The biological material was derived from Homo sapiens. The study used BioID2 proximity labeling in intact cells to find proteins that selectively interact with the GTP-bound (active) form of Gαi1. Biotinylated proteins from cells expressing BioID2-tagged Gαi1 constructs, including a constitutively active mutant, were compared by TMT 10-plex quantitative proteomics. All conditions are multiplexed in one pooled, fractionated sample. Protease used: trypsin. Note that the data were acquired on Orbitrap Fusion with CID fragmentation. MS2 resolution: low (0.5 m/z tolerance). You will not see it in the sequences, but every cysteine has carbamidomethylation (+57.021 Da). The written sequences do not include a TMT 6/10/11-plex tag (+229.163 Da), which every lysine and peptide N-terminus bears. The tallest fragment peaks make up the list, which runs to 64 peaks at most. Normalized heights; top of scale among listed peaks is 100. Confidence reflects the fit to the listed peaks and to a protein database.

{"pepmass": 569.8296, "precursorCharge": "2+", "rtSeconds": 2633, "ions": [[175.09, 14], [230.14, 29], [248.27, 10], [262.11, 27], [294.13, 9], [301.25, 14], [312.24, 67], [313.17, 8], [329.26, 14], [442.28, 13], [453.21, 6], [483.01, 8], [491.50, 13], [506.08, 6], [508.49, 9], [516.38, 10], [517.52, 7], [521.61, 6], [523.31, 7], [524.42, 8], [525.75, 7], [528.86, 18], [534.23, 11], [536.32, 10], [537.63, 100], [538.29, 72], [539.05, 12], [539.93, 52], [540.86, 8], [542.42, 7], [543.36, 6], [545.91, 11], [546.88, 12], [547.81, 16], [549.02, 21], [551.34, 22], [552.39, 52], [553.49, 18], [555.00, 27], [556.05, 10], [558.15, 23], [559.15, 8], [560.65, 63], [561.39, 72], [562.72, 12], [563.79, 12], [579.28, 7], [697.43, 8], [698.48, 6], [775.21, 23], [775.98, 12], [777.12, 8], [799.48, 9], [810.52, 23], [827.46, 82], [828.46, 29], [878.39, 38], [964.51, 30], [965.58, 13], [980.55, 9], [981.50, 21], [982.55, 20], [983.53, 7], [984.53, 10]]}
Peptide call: VLQQEHR (90%)
PTMs: only the fixed ones; Intensity explained: 35%; Bonds covered: 4 of 6; Species: Homo sapiens; Measured neutral mass: 1137.645 Da; Stretches of unproven order: Q3-E5
Fragment ions: 175.09 y1, 312.24 y2, 697.43 y5, 329.26 b1, 442.28 b2, 827.46 b5, 964.51 b6, 294.13 y2-H2O, 552.39 b3-H2O, 301.25 a1, 542.42 a3, 799.48 a5, 810.52 y6 or b5-NH3, 560.65 parent-H2O 2+, 553.49 b3-H2O isotope, 828.46 b5 isotope, 965.58 b6 isotope